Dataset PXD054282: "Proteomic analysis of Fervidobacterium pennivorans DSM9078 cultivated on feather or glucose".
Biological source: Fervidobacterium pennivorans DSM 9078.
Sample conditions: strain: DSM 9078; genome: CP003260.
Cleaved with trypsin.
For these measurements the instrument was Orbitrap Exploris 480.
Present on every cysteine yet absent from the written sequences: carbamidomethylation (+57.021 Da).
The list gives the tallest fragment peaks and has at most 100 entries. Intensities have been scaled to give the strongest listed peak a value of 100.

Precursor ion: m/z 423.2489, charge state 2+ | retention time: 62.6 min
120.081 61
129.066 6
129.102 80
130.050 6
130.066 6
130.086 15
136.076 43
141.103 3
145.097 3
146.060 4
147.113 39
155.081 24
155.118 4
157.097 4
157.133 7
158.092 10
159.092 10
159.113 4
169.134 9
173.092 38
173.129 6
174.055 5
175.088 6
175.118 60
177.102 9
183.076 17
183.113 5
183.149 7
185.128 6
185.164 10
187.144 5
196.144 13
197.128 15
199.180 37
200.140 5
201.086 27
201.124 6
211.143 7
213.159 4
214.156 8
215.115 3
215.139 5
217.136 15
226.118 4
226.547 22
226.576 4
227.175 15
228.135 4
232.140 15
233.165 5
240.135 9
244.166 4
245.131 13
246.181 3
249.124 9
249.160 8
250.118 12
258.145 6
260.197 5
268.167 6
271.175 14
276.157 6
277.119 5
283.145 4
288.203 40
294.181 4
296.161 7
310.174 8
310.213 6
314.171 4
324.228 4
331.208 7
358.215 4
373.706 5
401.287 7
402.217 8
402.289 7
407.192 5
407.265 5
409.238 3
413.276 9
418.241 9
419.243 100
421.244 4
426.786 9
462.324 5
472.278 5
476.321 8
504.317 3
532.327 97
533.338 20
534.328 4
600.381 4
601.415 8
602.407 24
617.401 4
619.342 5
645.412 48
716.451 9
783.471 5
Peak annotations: 175.118 is y1 +R, 288.203 is y2 +L, 419.243 is y3 +M, 532.327 is y4 +L, 645.412 is y5 +L, 716.451 is y6 +A, 201.086 is b2 +EA, 314.171 is b3 +L, 158.092 is y1-17, 271.175 is y2-17, 402.217 is y3-17, 183.076 is b2-18, 296.161 is b3-18, 173.092 is a2, 358.215 is internal-LLM
Match: EALLMLR
Certainty: 0.99
Formula: C37H68N10O10S
Explained intensity: 36%
Bonds covered: 6 of 6
Protein: Tetratricopeptide repeat protein (Ferpe_0897, H9UBW6)
Position in protein: 149-155
Organism: Fervidobacterium pennivorans